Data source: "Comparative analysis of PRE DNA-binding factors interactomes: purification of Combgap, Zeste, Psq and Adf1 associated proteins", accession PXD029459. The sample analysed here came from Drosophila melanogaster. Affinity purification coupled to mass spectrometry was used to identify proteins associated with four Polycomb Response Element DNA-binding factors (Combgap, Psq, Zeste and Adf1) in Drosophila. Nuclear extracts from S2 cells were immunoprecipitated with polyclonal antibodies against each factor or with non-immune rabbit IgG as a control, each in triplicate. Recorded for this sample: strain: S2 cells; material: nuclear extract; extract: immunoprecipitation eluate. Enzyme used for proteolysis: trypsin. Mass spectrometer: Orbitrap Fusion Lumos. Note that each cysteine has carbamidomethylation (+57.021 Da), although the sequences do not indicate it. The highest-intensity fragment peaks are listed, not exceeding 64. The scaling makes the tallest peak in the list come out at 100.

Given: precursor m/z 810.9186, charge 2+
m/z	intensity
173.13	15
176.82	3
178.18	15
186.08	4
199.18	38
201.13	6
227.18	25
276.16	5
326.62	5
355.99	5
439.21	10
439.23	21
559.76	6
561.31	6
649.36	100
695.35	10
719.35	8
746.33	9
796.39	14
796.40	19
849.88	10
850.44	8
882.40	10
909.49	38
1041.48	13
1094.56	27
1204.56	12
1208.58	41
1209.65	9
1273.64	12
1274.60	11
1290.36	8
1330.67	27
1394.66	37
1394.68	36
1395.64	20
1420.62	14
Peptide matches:
- ILGENGQLM(+15.99)PIYEK (confidence 99%)
Chemical formula: C72H117N17O23S; Mass error: -0.2 ppm; Backbone bonds with an ion: 8 of 13; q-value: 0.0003; Order not shown by the fragments: G3-E4, G6-Q7, P10-I11, E13-K14
Marked peaks:
199.18  a2
227.18  b2
276.16  y2
439.21  y3
649.36  y5
695.35  b7-NH3
796.39  y6
909.49  y7
1094.56  y9
1208.58  y10
1330.67  y12-CH4SO
1394.66  y12